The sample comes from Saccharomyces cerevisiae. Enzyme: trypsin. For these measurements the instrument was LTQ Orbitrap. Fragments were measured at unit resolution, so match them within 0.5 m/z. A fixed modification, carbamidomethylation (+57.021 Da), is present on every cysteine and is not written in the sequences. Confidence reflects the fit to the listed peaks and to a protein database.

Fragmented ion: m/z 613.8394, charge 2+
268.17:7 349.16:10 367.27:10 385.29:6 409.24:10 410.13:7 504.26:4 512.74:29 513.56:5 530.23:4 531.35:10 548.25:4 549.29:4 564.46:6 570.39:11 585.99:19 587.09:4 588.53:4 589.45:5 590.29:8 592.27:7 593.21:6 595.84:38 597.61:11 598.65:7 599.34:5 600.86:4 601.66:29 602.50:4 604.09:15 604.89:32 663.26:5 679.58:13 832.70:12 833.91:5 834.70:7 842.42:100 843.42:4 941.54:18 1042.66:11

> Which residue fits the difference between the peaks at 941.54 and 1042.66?
The gap amounts to 101.12; the matching residue is threonine (T) at residue mass 101.05.

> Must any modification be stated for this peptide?
Yes. Reportable: a heavy SILAC label on K11.

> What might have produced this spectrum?
SPTVYDNAILK(+6)
Match probability: 0.99

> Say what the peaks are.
{"564.46": "y5", "679.58": "y6", "842.42": "y7", "941.54": "y8", "1042.66": "y9", "570.39": "y10 2+", "385.29": "b4", "548.25": "b5", "663.26": "b6", "268.17": "b3-H2O", "367.27": "b4-H2O", "530.23": "b5-H2O", "604.89": "precursor-H2O 2+", "843.42": "y7 M+1"}

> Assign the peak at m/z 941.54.
The identity of the m/z 941.54 peak is y8: the last 8 residues (VYDNAILK), charge 1+.